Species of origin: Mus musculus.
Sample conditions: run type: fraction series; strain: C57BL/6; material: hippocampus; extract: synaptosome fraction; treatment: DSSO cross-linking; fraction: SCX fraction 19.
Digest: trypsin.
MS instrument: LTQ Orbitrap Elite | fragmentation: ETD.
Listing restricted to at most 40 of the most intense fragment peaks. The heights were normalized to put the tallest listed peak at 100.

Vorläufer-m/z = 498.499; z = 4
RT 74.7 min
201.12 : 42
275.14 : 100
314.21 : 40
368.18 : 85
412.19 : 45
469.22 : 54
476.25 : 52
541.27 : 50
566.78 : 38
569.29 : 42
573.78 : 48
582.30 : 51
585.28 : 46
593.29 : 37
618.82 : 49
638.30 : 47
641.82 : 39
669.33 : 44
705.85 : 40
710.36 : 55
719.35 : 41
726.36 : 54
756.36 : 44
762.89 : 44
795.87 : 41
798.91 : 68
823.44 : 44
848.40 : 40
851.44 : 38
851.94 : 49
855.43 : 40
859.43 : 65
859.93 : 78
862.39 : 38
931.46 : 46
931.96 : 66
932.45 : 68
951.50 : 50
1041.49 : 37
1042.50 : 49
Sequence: EQHGLQLQGEVSQLHC[Carbamidomethyl]K [firm, 98%]
Mods: carbamidomethylation on C16
Calculated monoisotopic mass: 1989.9691 Da
Intensity explained: 66%
Cleavages seen: 13 of 16
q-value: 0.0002
Measured neutral mass: 1989.967 Da
Residues the ladder does not order: E1-Q2, G9-E10, L14-H15
Ion assignments: z4 (541.27), z5 (669.33), z6 (756.36), z7 (855.43), z9 (1041.49), z10²⁺ (585.28), z11²⁺ (641.82), z12²⁺ (705.85), z15²⁺ (859.43), c2 (275.14), c3 (412.19), c4 (469.22), c5 (582.30), c6 (710.36), c7 (823.44), c8 (951.50), c8²⁺ (476.25), c10²⁺ (569.29), c11²⁺ (618.82), c13²⁺ (726.36), c15²⁺ (851.44), c16²⁺ (931.46), z9+H (1042.50), c15²⁺+i (851.94), z15²⁺+i (859.93), c16²⁺+i (931.96)